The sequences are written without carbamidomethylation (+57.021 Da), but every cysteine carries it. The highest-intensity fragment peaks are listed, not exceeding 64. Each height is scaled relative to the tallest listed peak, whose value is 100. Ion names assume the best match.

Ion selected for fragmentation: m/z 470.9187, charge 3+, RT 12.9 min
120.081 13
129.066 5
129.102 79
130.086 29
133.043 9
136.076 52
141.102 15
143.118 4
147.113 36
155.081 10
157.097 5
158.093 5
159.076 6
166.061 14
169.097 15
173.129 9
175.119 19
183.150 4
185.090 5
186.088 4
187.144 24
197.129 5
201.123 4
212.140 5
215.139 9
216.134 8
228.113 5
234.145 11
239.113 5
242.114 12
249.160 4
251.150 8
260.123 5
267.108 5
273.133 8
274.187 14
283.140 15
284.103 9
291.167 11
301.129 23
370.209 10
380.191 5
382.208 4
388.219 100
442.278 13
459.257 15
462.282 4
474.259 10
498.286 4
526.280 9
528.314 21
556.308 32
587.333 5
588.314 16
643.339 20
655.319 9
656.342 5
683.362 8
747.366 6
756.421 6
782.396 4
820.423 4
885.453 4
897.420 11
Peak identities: 129.102 y1-H2O; 130.086 y1-NH3; 147.113 y1; 212.140 b2-CH4SO; 216.134 y2-H2O; 234.145 y2; 242.114 internal-PGS; 291.167 y3; 370.209 y4-H2O; 380.191 internal-LHE; 388.219 y4; 459.257 y5; 462.282 b4-CH4SO; 498.286 a4; 526.280 b4; 556.308 y6; 643.339 y7; 655.319 b5; 756.421 y8; 885.453 y9
Candidate sequences:
#1 M(+15.99)KLHELSPAPGSK | almost certain
Modified residues: oxidation on M1; Formula: C61H103N17O19S; Calculated monoisotopic mass: 1409.7337 Da; Cleavages seen: 9 of 12; Precursor neutral mass: 1409.734 Da; Stretches of unproven order: M1-H4

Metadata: The protease here was trypsin. Precursors were fragmented using HCD; instrument: Q Exactive HF.